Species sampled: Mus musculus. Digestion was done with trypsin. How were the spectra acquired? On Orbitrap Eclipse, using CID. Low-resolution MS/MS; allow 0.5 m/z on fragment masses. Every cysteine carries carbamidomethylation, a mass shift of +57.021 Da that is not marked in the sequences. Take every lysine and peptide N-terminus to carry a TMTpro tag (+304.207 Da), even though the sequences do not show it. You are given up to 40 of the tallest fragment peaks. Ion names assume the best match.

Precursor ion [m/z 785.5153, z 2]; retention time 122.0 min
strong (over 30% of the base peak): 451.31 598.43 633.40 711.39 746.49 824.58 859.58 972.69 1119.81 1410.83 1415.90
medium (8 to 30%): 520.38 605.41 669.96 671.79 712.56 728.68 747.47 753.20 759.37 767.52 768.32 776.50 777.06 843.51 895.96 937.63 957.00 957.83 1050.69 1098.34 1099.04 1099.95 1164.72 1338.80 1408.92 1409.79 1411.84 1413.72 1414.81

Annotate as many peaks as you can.
y1 (451.31) | y2 (598.43) | y3 (711.39) | y4 (824.58) | y5 (937.63) | y6 (1050.69) | y7 (1164.72) | b2 (520.38) | b3 (633.40) | b4 (746.49) | b5 (859.58) | b6 (972.69) | b7 (1119.81) | a3 (605.41) | p-H2O(2+) (776.50) | y3 13C (712.56) | b4 13C (747.47)

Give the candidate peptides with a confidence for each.
TNLLILFK
Confidence in the match: very high, 99%

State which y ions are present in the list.
y1, y2, y3, y4, y5, y6 and y7.

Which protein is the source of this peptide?
Lupus La protein homolog (Ssb, P32067), residues 178 to 185.

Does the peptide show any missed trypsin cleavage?
Zero.